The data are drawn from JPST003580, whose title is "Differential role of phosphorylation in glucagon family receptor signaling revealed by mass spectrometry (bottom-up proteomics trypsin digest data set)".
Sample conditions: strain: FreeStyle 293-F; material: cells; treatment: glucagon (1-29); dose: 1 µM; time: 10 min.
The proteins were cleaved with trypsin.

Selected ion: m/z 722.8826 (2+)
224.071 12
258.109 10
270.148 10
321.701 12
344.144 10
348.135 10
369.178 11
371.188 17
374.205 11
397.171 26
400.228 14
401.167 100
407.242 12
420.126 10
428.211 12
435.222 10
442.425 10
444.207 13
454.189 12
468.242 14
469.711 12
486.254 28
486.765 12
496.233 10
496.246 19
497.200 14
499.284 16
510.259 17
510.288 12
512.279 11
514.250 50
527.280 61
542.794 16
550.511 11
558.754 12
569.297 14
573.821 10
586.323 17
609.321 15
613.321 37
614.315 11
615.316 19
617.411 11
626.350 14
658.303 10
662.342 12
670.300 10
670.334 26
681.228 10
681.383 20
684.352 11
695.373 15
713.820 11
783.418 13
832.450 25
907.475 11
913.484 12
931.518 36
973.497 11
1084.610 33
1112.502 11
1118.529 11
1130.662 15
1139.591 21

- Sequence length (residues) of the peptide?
  The peptide is 14 residues long.

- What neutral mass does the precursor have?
  1443.751 Da [(m/z − 1.00728) × 2].

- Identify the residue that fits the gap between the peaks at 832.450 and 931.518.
  Gap of 99.068 observed, consistent with residue mass 99.068 for valine (V).

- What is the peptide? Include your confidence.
  DVEGIVGLEQVSSL (very strong)

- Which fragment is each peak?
  344.144 is b3, 401.167 is b4, 428.211 is int(GLEQ), 444.207 is int(EQVS), 486.254 is a5, 496.246 is b5-H2O, 514.250 is b5, 613.321 is b6, 662.342 is y6, 670.334 is b7, 783.418 is b8, 832.450 is y8, 913.484 is y9-H2O, 931.518 is y9, 1084.610 is y11-NH3, 1139.591 is b11